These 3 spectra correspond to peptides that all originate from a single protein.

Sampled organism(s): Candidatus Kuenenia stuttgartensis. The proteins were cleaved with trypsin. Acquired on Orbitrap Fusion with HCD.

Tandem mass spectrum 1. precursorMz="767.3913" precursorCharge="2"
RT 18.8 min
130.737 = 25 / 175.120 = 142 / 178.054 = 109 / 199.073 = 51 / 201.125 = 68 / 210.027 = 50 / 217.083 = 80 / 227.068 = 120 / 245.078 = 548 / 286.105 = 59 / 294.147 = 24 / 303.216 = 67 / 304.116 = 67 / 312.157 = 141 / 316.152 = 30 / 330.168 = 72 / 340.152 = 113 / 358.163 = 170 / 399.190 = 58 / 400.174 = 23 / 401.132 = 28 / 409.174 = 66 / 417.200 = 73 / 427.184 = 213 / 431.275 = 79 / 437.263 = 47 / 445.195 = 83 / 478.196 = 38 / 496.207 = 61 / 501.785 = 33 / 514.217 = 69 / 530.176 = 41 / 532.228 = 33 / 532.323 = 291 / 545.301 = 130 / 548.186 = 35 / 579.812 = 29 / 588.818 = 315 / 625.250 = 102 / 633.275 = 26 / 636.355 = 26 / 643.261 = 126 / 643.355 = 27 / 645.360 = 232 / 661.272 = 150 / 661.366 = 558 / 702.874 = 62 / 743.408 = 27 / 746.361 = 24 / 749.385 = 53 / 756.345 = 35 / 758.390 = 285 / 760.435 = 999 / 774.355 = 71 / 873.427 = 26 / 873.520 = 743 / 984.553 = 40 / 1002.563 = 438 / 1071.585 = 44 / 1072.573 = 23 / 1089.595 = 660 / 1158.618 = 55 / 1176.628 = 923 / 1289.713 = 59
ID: EDISSEIVETQKR (confident, 99%)
Assigned peaks:
175.120  y1
201.125  internal-IS
217.083  a2
227.068  b2-H2O
245.078  b2
286.105  internal-SSE-H2O
303.216  y2
304.116  internal-SSE
316.152  internal-DIS
330.168  a3
340.152  b3-H2O
358.163  b3
417.200  a4
427.184  b4-H2O
431.275  y3
437.263  y7^2
445.195  b4
501.785  y8^2
514.217  b5-H2O
532.228  b5
532.323  y4
545.301  y9^2
579.812  y10-H2O^2
588.818  y10^2
633.275  a6
636.355  y11-H2O^2
643.261  b6-H2O
643.355  y5-H2O
645.360  y11^2
661.272  b6
661.366  y5
702.874  y12^2
743.408  y6-NH3
746.361  a7
756.345  b7-H2O
758.390  p-H2O^2
760.435  y6
774.355  b7
873.427  b8
873.520  y7
984.553  y8-H2O
1002.563  y8
1071.585  y9-H2O
1072.573  y9-NH3
1089.595  y9
1158.618  y10-H2O
1176.628  y10
1289.713  y11

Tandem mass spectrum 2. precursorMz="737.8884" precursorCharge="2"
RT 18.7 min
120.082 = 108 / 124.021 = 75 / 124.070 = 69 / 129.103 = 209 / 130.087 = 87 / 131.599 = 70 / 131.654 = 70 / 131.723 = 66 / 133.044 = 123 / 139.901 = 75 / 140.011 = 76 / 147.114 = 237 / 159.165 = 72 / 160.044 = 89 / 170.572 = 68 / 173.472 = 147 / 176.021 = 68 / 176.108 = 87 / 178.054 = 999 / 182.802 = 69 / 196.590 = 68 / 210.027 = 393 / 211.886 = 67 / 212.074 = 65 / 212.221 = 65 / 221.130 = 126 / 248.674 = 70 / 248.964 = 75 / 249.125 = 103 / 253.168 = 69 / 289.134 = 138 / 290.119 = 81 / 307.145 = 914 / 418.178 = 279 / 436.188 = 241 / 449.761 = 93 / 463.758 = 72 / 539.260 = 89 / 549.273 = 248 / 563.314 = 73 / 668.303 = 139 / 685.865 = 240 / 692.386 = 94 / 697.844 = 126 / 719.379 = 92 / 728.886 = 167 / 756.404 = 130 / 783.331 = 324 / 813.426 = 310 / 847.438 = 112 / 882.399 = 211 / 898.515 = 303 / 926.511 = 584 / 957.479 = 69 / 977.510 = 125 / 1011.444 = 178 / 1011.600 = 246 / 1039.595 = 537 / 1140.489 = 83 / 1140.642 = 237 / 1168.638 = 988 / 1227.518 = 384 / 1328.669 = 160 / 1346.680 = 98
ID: LREQTGAGILEC[Carbamidomethyl]K (confident, 99%)
Assigned peaks:
129.103  y1-H2O
130.087  y1-NH3
133.044  imm C(cam)
147.114  y1
253.168  b2-NH3
289.134  y2-H2O
290.119  y2-NH3
307.145  y2
418.178  y3-H2O
436.188  y3
463.758  b9^2
549.273  y4
719.379  y6
728.886  p-H2O^2
756.404  b7
813.426  b8
847.438  y8
898.515  a9
926.511  b9
1011.600  a10
1039.595  b10
1140.642  a11
1168.638  b11
1328.669  b12

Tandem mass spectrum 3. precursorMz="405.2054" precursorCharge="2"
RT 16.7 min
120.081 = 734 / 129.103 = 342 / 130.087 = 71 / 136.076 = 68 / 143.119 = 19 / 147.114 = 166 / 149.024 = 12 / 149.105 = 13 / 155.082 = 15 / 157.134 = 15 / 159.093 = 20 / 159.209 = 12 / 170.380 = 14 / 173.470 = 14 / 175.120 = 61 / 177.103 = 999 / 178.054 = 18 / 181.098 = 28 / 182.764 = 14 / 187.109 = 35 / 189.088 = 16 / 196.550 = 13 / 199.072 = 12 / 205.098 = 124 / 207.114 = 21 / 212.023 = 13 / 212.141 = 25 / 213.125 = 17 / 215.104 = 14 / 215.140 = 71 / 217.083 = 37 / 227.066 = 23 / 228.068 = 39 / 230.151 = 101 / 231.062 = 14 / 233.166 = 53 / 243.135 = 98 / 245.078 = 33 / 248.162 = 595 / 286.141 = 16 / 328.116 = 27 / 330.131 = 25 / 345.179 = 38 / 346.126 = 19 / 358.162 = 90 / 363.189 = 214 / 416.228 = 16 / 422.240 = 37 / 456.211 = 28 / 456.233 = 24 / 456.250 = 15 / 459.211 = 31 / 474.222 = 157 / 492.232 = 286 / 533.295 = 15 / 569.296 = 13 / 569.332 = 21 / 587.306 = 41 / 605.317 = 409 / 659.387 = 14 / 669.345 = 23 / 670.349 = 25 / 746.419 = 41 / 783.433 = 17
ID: GFIEDTK (confident, 98%)
Assigned peaks:
120.081  imm F
129.103  y1-H2O
130.087  y1-NH3
147.114  y1
177.103  a2
189.088  internal-DT-CO
199.072  internal-DT-H2O
205.098  b2
215.140  internal-IE-CO
217.083  internal-DT
227.066  internal-ED-H2O
230.151  y2-H2O
243.135  internal-IE
245.078  internal-ED
248.162  y2
328.116  internal-EDT-H2O
345.179  y3-H2O
346.126  internal-EDT
358.162  internal-IED
363.189  y3
459.211  internal-IEDT
474.222  y4-H2O
492.232  y4
587.306  y5-H2O
605.317  y5

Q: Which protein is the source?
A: Elongation factor Ts (tsf, Q1Q2J4, Kuenenia stuttgartiensis).

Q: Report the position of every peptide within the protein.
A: LREQTGAGILECK (10-22), EDISSEIVETQKR (111-123), GFIEDTK (124-130).

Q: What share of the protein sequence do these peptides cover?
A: The peptides cover 33 of the 195 residues, i.e. 17%.